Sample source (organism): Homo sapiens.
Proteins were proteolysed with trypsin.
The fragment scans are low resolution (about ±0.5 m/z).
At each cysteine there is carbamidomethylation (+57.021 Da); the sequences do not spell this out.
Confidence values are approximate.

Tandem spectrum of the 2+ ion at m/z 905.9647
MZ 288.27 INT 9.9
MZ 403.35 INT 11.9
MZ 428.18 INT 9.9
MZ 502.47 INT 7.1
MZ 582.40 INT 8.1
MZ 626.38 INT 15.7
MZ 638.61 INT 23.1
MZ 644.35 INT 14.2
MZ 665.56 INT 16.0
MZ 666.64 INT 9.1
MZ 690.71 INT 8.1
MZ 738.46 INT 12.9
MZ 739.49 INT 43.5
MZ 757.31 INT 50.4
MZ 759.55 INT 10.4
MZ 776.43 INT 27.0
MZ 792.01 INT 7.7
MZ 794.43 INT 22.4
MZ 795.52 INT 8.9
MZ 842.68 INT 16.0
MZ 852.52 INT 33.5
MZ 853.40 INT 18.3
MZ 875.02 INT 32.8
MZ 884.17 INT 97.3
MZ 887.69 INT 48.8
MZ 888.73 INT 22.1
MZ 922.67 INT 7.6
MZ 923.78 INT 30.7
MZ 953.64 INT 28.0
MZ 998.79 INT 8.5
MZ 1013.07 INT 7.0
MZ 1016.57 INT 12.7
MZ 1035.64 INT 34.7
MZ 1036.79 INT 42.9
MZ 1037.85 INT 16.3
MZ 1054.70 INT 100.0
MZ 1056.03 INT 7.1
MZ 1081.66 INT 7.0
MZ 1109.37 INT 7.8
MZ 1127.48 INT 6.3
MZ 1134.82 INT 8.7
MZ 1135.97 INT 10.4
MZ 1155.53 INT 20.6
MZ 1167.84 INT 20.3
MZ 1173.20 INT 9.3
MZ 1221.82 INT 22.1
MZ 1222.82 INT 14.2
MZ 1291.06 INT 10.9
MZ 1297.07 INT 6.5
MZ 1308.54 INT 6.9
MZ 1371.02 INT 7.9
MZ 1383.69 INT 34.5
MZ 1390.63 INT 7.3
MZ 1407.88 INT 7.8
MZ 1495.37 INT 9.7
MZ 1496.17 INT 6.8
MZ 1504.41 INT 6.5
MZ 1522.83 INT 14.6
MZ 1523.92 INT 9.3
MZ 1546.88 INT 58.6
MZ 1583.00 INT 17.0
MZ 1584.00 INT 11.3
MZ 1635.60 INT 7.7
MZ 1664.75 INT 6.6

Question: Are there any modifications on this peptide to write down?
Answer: Yes, it bears an acetaldehyde adduct on the N-terminus.

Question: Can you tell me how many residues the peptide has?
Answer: The peptide has 15 residues.

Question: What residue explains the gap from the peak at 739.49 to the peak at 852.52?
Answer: Peak-to-peak difference 113.03; matches leucine or isoleucine (L/I), residue mass 113.08.

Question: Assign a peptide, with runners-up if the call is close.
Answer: [Delta:H(2)C(2)]-THYSELTTLTSQYIK (85%)

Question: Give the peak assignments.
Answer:
  428.18 b3
  626.38 b5-H2O
  638.61 y5
  644.35 b5
  739.49 y6
  757.31 b6
  776.43 b13 2+
  842.68 y14 2+
  852.52 y7
  853.40 y7 iso1
  953.64 y8
  1054.70 y9
  1167.84 y10
  1383.69 y12
  1546.88 y13

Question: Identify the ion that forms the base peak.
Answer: It is y9 at m/z 1054.70: the last 9 residues (TTLTSQYIK), charge 1+.

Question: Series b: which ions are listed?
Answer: b3, b5, b6 and b13.

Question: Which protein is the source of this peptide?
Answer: Plectin (PLEC, Q15149), residues 1458 to 1472.